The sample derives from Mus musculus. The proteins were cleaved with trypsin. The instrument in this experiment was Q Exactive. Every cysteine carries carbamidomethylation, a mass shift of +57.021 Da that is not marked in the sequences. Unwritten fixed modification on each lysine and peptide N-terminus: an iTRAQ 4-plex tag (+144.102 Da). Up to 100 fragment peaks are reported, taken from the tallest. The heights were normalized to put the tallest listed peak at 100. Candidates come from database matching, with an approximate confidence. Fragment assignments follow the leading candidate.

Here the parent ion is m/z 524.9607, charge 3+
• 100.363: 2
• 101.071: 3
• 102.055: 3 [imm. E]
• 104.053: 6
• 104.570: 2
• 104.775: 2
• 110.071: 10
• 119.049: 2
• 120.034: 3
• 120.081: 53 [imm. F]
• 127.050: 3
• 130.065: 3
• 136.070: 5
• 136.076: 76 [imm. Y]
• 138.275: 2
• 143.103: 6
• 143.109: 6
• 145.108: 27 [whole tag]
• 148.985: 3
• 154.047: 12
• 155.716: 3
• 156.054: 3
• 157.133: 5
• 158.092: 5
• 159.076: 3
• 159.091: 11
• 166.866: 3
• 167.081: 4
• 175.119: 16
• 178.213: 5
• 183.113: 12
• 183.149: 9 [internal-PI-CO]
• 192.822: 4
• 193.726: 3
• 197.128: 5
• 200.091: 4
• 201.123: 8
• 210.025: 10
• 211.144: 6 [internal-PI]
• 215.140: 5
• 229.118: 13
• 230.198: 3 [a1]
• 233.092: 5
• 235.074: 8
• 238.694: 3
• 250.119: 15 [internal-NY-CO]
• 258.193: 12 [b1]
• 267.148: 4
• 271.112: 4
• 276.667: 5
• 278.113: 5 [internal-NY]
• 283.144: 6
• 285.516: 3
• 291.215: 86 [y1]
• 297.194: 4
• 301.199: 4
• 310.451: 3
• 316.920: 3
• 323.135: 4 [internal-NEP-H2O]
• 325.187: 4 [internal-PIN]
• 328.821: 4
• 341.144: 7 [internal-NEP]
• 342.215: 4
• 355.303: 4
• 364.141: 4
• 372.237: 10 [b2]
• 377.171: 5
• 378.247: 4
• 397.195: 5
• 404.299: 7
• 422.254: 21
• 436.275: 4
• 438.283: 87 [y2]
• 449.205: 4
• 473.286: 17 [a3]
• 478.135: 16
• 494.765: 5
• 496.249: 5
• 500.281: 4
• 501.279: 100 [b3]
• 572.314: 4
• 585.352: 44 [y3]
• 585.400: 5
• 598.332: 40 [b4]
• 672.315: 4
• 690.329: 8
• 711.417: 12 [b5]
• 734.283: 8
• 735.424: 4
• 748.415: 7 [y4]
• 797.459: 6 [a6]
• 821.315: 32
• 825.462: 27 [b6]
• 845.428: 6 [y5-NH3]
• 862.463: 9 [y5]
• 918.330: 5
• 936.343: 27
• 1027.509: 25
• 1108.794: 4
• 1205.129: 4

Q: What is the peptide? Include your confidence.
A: INEPINYFFK
Confidence: 0.99

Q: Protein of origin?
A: Dynein axonemal heavy chain 8 (Dnah8, Q91XQ0), residues 771 to 780.

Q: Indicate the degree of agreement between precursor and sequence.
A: From the calculated m/z, 524.9603, an error of +0.7 ppm follows.